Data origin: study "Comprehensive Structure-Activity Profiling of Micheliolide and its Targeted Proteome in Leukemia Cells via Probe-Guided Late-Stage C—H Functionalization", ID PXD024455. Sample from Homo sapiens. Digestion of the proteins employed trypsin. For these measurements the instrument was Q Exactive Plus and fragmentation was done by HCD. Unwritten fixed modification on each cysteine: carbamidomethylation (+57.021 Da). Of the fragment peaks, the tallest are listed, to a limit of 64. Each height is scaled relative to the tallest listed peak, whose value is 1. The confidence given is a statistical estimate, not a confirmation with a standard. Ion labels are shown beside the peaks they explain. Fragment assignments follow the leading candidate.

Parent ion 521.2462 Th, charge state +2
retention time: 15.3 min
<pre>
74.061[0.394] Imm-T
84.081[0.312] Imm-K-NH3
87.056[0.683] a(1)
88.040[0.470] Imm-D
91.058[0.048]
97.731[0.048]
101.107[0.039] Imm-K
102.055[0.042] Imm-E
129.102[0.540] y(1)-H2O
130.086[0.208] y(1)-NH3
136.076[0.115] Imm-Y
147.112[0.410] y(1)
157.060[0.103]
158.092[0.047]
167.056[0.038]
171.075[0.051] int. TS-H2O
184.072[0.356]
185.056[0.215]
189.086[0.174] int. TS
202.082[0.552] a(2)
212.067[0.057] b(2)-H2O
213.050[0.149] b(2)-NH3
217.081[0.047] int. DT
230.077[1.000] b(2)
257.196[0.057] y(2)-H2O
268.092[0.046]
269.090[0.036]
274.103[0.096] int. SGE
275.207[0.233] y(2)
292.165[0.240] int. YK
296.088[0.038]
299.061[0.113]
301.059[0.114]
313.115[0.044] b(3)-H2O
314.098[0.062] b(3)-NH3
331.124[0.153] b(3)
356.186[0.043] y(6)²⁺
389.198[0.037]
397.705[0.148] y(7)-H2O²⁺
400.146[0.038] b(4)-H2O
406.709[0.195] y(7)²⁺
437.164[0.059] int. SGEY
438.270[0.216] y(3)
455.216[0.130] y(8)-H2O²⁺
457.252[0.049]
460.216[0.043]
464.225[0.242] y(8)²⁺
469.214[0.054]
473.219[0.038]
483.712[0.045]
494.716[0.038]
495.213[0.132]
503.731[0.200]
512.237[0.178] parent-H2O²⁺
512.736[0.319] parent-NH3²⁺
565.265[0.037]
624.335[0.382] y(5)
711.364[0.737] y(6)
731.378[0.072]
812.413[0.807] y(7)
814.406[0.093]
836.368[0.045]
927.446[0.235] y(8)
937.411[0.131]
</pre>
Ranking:
  NDTSGEYKK	0.99
Modifications: none
Chemical formula: C43H68N12O18
Monoisotopic mass: 1040.4775 Da
Explained intensity: 82%
Bonds covered: 7 of 8
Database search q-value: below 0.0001
Measured neutral mass: 1040.478 Da